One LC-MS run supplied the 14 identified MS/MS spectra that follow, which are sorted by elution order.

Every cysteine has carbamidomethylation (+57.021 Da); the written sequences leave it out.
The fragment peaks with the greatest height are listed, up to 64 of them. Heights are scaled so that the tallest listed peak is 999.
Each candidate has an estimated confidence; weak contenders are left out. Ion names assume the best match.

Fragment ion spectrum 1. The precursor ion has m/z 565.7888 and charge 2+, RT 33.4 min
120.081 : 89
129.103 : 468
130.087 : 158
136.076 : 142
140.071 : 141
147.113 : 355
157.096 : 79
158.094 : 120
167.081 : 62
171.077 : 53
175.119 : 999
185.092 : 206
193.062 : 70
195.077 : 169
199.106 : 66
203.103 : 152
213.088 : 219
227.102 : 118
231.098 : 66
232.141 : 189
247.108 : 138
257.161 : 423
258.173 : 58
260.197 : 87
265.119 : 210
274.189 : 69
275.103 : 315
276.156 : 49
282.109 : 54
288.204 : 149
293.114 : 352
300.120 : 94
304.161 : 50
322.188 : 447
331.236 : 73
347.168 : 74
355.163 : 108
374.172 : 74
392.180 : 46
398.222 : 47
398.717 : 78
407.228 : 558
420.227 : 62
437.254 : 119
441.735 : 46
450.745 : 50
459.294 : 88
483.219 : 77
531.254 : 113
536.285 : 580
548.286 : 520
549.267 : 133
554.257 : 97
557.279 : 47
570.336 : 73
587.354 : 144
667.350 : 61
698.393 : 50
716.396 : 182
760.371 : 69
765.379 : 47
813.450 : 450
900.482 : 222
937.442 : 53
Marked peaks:
ion	m/z
y1	147.113
y2	260.197
y3	331.236
y4	459.294
y5	587.354
y6	716.396
y7	813.450
y7^2	407.228
y8	900.482
y8^2	450.745
b2	231.098
y1-H2O	129.103
y1-NH3	130.087
y7-H2O^2	398.222
y7-NH3^2	398.717
y8-H2O^2	441.735
b2-H2O	213.088
b3-H2O	300.120
a2	203.103
p-NH3^2	557.279
PEQ internal	355.163
PEQQ internal	483.219
PEQQA internal	554.257
Potential peptides:
* ETSPEQQALK (99%)
Formula: C47H79N13O19
Monoisotopic mass: 1129.5615 Da
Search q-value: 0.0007

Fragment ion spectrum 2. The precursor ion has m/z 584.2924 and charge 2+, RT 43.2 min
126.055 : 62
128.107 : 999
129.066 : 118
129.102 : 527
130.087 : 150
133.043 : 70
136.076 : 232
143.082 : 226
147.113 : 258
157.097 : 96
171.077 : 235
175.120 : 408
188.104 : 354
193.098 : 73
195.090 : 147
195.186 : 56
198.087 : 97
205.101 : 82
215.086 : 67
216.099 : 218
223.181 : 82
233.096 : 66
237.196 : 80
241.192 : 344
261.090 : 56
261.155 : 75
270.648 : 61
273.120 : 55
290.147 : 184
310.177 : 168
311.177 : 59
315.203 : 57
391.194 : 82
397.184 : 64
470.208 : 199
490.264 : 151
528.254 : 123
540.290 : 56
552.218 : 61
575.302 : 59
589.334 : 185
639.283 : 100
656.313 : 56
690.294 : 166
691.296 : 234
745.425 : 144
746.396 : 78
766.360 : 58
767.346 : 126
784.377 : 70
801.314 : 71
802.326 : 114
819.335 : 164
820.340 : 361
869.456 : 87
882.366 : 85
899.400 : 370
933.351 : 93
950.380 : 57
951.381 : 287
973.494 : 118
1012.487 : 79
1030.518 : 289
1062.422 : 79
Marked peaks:
ion	m/z
y1	175.120
y2	290.147
y9	973.494
y10	1030.518
b2	195.090
y2-NH3	273.120
Potential peptides:
* HGGGLVLEDDR (90%)
Formula: C48H78N16O18
Monoisotopic mass: 1166.5680 Da
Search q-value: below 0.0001

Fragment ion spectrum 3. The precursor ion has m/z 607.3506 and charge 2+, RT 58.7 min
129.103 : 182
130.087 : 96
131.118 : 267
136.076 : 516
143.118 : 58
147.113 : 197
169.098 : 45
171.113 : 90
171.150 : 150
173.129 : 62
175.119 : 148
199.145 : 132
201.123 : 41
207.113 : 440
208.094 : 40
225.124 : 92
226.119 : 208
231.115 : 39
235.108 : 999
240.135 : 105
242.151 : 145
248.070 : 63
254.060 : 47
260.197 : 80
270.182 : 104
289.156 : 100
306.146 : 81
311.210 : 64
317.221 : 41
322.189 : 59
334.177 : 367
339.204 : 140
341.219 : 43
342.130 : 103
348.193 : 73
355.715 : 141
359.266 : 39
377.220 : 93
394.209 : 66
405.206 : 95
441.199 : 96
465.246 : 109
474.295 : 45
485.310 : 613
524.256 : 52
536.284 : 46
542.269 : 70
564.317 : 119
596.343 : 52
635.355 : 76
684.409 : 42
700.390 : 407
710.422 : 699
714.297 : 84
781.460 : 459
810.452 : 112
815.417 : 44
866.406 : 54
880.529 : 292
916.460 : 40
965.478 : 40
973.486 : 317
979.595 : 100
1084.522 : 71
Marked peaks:
ion	m/z
y1	147.113
y3	317.221
y5	485.310
y7	710.422
y7^2	355.715
y8	781.460
y9	880.529
y10	979.595
b2	235.108
b3	334.177
y1-H2O	129.103
y1-NH3	130.087
y6-NH3	596.343
a2	207.113
AV-CO internal	143.118
AP internal	169.098
AV internal	171.113
VV-CO internal	171.150
VV internal	199.145
PQ internal	226.119
PAA internal	240.135
AVV internal	270.182
PAAV internal	339.204
AVVA internal	341.219
APQP internal	394.209
PQPAA internal	465.246
PQPAAV internal	564.317
Imm-Y	136.076
Potential peptides:
* YAVVAPQPAAVK (99%)
Formula: C57H92N14O15
Monoisotopic mass: 1212.6867 Da
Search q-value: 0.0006
Probable co-eluting peptide: LQGTDPEDVIK, charge 2, m/z 607.82; its peaks: b2 242.151, y2 260.197, y3 359.266, y4 474.295, y6 700.390, y7 815.417, y8 916.460, y9 973.486

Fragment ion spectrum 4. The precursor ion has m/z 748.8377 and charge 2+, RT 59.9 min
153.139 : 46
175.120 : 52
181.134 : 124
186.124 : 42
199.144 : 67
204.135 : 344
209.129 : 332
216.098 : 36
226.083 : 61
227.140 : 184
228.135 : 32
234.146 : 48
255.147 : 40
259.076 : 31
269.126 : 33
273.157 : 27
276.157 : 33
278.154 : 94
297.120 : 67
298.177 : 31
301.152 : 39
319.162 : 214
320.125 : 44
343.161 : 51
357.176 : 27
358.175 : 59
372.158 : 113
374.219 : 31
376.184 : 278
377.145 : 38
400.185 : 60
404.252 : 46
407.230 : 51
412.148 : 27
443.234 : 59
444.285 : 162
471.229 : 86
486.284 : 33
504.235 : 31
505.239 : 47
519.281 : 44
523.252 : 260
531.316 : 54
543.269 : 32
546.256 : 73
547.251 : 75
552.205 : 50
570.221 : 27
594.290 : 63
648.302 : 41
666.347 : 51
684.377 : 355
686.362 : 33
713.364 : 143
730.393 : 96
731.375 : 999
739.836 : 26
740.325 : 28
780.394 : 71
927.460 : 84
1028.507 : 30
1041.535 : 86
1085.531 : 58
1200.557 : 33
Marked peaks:
ion	m/z
y2	276.157
y3	404.252
y4	519.281
y5	666.347
y6	780.394
y7	927.460
y8	1028.507
y9	1085.531
y9^2	543.269
y10	1200.557
b2	226.083
b3	297.120
b4	412.148
b6	570.221
b6-H2O	552.205
a3	269.126
p-H2O^2	739.836
p-NH3^2	740.325
Potential peptides:
* (pyro)-QNADGTFNFDKEK (90%)
Formula: C65H93N17O24
Monoisotopic mass: 1495.6579 Da
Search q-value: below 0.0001

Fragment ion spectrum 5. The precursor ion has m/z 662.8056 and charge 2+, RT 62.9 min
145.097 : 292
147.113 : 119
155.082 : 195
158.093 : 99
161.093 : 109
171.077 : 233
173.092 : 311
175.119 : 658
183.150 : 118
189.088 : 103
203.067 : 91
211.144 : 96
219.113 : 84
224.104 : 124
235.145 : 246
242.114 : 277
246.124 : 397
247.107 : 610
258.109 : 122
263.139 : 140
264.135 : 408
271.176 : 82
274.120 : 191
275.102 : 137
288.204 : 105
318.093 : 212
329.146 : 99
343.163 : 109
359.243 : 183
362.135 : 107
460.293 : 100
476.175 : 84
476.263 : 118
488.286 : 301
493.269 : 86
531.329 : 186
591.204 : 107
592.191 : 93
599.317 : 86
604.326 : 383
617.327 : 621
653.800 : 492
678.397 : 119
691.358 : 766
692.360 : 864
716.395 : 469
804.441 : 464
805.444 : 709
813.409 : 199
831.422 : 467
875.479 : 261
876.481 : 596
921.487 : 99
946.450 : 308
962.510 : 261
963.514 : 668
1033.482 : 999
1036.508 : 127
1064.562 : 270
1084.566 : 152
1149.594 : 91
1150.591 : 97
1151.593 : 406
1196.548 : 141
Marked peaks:
ion	m/z
y1	175.119
y2	288.204
y3	359.243
y4	488.286
y5	617.327
y6	716.395
y7	831.422
y8	946.450
y9	1033.482
y10	1196.548
y1-NH3	158.093
y2-NH3	271.176
y5-H2O	599.317
y7-H2O	813.409
b2-H2O	274.120
b2-NH3	275.102
b3-NH3	362.135
b4-H2O	476.175
b5-H2O	591.204
b5-NH3	592.191
a2	264.135
p-H2O^2	653.800
SDD internal	318.093
Potential peptides:
* QYSDDVEEALR (99%)
Formula: C55H85N15O23
Monoisotopic mass: 1323.5943 Da
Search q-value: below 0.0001
Probable co-eluting peptide: ATSTSALSGAGMLR, charge 2, m/z 661.84; its peaks: b2 173.092, y4 476.263, y6 604.326, y7 691.358, y8 804.441, y9 875.479, y10 962.510, y12 1150.591

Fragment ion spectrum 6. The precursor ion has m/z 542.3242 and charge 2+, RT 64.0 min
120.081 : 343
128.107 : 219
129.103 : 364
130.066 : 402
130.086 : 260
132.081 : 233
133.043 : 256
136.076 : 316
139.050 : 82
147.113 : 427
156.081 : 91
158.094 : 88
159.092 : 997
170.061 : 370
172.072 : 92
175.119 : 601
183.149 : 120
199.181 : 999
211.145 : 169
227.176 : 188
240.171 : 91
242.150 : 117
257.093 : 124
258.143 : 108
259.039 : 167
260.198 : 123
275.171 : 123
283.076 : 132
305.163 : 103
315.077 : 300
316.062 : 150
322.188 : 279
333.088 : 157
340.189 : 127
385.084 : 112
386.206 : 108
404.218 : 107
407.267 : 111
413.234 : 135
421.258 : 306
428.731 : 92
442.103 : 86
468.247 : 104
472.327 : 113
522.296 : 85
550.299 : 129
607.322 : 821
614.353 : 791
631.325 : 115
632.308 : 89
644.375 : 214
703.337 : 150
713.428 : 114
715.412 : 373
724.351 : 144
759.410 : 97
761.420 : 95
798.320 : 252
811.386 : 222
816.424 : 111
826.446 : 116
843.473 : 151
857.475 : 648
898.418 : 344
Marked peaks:
ion	m/z
y1	147.113
y2	275.171
y3	404.218
y5	614.353
y6	713.428
y8	857.475
b2	227.176
y1-H2O	129.103
y1-NH3	130.086
y2-NH3	258.143
y3-H2O	386.206
a2	199.181
PLE internal	340.189
PLEQ internal	468.247
Potential peptides:
* LIGSVPLEQK (99%)
Formula: C49H86N12O15
Monoisotopic mass: 1082.6336 Da
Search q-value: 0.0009
Probable co-eluting peptide: WSSSDDFIK, charge 2, m/z 542.75; its peaks: y2 260.198, y3 407.267, y4 522.296, y6 724.351, y7 811.386, y8 898.418

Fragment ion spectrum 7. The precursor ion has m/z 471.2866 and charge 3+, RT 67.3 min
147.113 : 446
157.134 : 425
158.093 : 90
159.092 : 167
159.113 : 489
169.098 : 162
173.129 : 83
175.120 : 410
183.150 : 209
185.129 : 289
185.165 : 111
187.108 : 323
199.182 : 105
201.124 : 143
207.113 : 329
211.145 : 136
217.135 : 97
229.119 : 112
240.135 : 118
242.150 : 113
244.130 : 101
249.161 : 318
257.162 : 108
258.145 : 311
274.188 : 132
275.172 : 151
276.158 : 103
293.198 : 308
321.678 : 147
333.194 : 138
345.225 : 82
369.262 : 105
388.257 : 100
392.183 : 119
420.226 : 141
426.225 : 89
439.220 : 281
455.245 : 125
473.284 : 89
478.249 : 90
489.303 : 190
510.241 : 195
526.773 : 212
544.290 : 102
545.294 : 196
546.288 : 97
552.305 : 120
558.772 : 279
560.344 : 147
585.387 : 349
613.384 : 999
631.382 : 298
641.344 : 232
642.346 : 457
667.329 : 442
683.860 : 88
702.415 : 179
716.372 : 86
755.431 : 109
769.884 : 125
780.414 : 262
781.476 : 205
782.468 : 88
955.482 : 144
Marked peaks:
ion	m/z
y1	147.113
y2	275.172
y3	388.257
y4	489.303
y5	560.344
y6	631.382
y7	702.415
b3	369.262
b5	613.384
b7	781.476
y2-H2O	257.162
y2-NH3	258.145
a2	185.165
a5	585.387
PAA internal	240.135
AAT internal	244.130
Potential peptides:
* VLRPFPAAATLQK (99%)
Formula: C66H110N18O16
Monoisotopic mass: 1410.8347 Da
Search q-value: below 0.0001

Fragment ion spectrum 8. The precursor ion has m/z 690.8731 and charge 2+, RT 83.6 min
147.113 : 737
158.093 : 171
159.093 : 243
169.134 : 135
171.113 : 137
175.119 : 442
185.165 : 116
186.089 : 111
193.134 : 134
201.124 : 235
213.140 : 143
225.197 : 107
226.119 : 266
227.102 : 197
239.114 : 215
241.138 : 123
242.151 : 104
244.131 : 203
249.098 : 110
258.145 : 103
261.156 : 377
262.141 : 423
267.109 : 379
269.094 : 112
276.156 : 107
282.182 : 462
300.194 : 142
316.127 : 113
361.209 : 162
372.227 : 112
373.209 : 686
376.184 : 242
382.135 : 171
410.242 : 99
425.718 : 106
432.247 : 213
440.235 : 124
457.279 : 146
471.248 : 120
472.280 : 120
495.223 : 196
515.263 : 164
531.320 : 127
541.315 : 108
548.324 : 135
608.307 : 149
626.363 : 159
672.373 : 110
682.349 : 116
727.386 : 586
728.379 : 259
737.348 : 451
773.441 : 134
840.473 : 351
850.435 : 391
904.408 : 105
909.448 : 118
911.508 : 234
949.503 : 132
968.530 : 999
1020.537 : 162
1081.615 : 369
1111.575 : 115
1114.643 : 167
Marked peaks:
ion	m/z
y1	147.113
y2	262.141
y3	361.209
y4	432.247
y5	531.320
y7	773.441
y10	1114.643
b2	267.109
b3	382.135
b4	495.223
b5	608.307
b6	737.348
b7	850.435
b7^2	425.718
b8	949.503
b9	1020.537
y2-H2O	244.131
b2-H2O	249.098
a2	239.114
EDLI internal	471.248
Potential peptides:
* HEDLIEIVAVDK (99%)
Formula: C61H101N15O21
Monoisotopic mass: 1379.7296 Da
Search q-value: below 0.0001

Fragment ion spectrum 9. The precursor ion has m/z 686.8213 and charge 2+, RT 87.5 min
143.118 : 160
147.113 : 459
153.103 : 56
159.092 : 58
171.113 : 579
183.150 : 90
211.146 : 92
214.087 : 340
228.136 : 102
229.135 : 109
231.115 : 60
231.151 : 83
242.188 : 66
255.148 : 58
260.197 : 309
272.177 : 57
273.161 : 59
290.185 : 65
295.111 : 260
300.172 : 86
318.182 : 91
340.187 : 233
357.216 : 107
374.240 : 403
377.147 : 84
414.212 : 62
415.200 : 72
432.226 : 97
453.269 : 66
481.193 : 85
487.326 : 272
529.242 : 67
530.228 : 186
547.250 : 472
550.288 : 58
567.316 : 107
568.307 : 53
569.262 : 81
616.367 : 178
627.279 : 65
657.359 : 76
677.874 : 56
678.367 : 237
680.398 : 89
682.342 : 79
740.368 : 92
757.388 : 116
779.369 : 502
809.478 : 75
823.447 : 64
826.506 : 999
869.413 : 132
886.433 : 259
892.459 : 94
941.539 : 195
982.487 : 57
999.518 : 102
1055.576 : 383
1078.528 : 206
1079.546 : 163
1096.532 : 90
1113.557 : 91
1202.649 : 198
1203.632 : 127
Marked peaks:
ion	m/z
y3	432.226
y6	779.369
y7	892.459
y8	1078.528
b2	295.111
b3	481.193
y3-H2O	414.212
y3-NH3	415.200
b2-CH4SO	231.115
Imm-W	159.092
Potential peptides:
* FM(ox)WLPSYEQR (90%)
Formula: C64H89N15O17S
Monoisotopic mass: 1371.6282 Da
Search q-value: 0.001

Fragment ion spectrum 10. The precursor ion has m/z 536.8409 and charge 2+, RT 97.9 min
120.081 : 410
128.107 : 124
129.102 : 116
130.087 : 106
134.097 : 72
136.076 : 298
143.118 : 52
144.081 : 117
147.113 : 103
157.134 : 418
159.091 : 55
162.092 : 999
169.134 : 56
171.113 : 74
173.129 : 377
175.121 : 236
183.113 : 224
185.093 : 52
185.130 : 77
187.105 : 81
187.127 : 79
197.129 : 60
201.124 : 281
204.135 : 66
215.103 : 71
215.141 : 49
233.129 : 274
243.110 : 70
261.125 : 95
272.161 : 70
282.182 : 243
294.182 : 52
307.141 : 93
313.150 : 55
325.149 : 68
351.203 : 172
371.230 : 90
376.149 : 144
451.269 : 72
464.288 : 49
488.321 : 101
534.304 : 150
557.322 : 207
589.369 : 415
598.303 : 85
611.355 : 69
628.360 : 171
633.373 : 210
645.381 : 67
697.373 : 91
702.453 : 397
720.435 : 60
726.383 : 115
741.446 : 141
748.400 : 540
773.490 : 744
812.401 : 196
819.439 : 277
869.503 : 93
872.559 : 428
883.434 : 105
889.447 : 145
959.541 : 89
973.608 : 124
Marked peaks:
ion	m/z
y1	175.121
y4	488.321
y5	589.369
y6	702.453
y7	773.490
y8	872.559
y9	973.608
b2	201.124
b4	371.230
b2-H2O	183.113
b3-H2O	282.182
a2	173.129
TVA internal	272.161
Potential peptides:
* VTVAITSLLR (99%)
Formula: C48H89N13O14
Monoisotopic mass: 1071.6652 Da
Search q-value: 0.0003

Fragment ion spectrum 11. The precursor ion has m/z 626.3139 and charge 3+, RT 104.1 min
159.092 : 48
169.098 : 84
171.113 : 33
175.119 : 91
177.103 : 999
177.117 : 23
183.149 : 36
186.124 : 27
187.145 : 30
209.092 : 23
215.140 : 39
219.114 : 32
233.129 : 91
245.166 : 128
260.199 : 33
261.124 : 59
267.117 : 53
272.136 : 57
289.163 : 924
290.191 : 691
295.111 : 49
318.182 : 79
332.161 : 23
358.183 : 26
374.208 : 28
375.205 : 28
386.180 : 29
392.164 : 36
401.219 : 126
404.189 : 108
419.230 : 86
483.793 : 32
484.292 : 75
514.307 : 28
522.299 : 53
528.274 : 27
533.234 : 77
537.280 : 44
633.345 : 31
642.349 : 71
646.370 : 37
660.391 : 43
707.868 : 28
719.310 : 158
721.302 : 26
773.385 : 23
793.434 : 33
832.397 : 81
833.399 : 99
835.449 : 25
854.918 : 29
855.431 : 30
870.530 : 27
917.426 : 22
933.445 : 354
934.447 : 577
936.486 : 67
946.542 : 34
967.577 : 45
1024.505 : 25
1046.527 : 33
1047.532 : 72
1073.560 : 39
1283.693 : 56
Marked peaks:
ion	m/z
y2	260.199
y6	835.449
y7	936.486
y8	1073.560
y8^2	537.280
y10	1283.693
y10^2	642.349
y11^2	707.868
y12^2	773.385
y13^2	854.918
b2	169.098
b3	332.161
y8-H2O^2	528.274
y10-H2O^2	633.345
Imm-W	159.092
Potential peptides:
* APYMMPLHTNWFQIK (90%)
Formula: C89H129N21O20S2
Monoisotopic mass: 1875.9164 Da
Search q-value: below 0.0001

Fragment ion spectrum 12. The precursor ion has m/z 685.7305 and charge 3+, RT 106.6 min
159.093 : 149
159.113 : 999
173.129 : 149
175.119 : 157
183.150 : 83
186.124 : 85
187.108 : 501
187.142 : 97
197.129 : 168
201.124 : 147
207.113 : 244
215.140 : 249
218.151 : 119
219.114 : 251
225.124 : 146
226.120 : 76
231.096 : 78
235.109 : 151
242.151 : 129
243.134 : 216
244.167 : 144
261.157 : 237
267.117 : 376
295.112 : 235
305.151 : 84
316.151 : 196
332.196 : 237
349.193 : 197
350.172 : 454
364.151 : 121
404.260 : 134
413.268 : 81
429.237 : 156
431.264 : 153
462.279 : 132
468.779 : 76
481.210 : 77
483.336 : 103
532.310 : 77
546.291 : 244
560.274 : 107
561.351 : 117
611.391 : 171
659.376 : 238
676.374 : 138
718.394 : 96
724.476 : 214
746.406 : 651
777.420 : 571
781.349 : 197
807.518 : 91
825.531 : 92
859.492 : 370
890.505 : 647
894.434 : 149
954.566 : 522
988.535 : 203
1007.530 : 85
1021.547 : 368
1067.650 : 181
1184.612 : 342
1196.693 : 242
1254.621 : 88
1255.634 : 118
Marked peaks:
ion	m/z
y2	261.157
y3	332.196
y4	431.264
y5	546.291
y6	659.376
y7	746.406
y8	859.492
y9	988.535
b4	483.336
b5	611.391
b6	724.476
b7	825.531
b7^2	413.268
b8	954.566
b9	1067.650
b10	1196.693
b7-H2O	807.518
b7-H2O^2	404.260
b8-H2O^2	468.779
SLD internal	316.151
LSLD internal	429.237
Potential peptides:
* KLQIQITELELSLDVANK (99%)
Formula: C91H159N23O30
Monoisotopic mass: 2054.1623 Da
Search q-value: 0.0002

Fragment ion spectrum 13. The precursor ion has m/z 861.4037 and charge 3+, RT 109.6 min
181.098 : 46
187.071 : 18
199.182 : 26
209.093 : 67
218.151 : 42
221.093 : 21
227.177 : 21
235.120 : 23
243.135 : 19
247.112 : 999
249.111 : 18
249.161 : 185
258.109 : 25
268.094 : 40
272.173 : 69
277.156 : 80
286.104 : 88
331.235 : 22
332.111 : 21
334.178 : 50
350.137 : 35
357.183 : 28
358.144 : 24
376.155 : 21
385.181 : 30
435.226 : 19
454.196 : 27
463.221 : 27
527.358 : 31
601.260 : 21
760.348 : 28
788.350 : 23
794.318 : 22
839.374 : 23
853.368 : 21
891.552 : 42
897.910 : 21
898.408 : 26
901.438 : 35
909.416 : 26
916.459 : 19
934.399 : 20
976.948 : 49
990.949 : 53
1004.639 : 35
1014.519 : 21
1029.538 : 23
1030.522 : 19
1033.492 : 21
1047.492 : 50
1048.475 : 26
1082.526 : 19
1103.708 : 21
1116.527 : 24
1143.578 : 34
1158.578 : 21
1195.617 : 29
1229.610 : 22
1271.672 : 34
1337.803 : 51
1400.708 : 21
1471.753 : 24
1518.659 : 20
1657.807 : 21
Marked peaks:
ion	m/z
y2	247.112
y3	376.155
b2	277.156
b3	334.178
b4	463.221
b7	794.318
b16^2	897.910
b17^2	990.949
b18^2	1047.492
y3-H2O	358.144
a2	249.161
a4	435.226
GE internal	187.071
LI-CO internal	199.182
YG internal	221.093
LI internal	227.177
PH internal	235.120
IE internal	243.135
DAA internal	258.109
SED internal	332.111
YGE internal	350.137
PHYFGW internal	788.350
b16^2+i	898.408
Potential peptides:
* IYGESEDAAEKPHYFGWLIEPM (90%)
Formula: C120H168N26O36S
Monoisotopic mass: 2581.1835 Da
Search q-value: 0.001

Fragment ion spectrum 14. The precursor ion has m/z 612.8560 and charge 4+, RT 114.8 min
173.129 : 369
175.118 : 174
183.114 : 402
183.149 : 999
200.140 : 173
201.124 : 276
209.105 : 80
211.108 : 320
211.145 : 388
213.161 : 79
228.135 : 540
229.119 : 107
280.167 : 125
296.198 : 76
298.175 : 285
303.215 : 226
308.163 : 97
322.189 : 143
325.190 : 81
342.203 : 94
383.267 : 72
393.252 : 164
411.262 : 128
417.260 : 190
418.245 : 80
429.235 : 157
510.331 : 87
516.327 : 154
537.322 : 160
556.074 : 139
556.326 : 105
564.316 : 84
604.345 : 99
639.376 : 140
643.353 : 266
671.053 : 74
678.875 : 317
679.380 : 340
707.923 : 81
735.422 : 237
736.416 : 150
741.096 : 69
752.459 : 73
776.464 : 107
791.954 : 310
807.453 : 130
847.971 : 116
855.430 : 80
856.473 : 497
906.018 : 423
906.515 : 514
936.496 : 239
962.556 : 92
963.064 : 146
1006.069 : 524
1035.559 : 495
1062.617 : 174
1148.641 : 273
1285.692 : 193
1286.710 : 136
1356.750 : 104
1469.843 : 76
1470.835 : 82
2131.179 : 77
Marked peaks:
ion	m/z
y1	175.118
y2	303.215
y3	417.260
y4	516.327
y5	679.380
y6	807.453
y7	936.496
y8	1035.559
y9	1148.641
y10	1285.692
y10^2	643.353
y10^3	429.235
y11	1356.750
y11^2	678.875
y12	1469.843
y12^2	735.422
y13^2	791.954
y14^2	856.473
y15^2	906.018
y15^3	604.345
y16^2	962.556
y17^2	1006.069
y17^3	671.053
y18^2	1062.617
y19^3	741.096
y19^4	556.074
b2	228.135
b3	325.190
y14-NH3^2	847.971
b2-NH3	211.108
b3-NH3	308.163
a2	200.140
LS-CO internal	173.129
LS-H2O internal	183.114
PL-CO internal	183.149
LS internal	201.124
AH internal	209.105
PL internal	211.145
LV internal	213.161
VE internal	229.119
PLS-H2O internal	280.167
PLS internal	298.175
IAH internal	322.189
LVE internal	342.203
PLSL internal	411.262
PLSLV internal	510.331
PLSLVE internal	639.376
y19^4+i	556.326
y15^2+i	906.515
y16^2+i	963.064
y12+i	1470.835
Potential peptides:
* INPLSLVEIIAHIVEQYVNKR (99%)
Formula: C112H186N30O31
Monoisotopic mass: 2447.3900 Da
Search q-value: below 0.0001

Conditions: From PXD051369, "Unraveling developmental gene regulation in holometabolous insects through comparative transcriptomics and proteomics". The sample was sourced from Bombyx mori. Sample details: material: whole animal; time: pupa, day 3 post-pupation; stage: pupa. Digestion was done with trypsin. Fragment spectra were generated by HCD and measured on Orbitrap Exploris 480.